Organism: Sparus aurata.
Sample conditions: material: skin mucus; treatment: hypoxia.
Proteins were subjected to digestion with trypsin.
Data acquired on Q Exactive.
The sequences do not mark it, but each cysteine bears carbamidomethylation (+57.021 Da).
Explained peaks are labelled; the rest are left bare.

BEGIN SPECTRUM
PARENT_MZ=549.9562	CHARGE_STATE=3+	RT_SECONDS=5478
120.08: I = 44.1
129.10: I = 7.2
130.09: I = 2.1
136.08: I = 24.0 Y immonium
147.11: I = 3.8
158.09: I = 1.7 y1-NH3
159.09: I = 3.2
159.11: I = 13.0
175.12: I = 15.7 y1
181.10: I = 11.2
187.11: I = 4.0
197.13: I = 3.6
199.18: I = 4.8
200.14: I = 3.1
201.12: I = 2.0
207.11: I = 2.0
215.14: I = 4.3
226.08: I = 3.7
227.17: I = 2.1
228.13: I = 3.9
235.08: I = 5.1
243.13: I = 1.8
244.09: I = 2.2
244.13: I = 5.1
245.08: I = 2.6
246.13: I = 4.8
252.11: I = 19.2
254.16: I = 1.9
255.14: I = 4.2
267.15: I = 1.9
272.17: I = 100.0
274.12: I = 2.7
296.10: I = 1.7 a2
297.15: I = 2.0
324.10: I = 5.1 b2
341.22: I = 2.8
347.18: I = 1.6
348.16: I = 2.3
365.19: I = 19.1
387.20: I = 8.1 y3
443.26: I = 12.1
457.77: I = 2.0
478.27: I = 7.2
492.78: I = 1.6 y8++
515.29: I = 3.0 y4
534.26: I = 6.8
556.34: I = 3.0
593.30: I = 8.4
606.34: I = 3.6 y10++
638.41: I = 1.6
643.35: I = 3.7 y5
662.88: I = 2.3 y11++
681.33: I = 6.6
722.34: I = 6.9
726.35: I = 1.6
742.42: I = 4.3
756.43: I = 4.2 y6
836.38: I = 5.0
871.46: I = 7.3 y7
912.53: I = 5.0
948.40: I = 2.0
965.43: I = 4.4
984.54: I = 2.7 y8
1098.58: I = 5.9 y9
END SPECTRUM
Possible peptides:
1. YCLINIDIQKPDR (70%)
2. YCLINIDIQKDPR (30%)
The peaks leave doubt about the order of one residue pair.
Observed mass: 1646.847 Da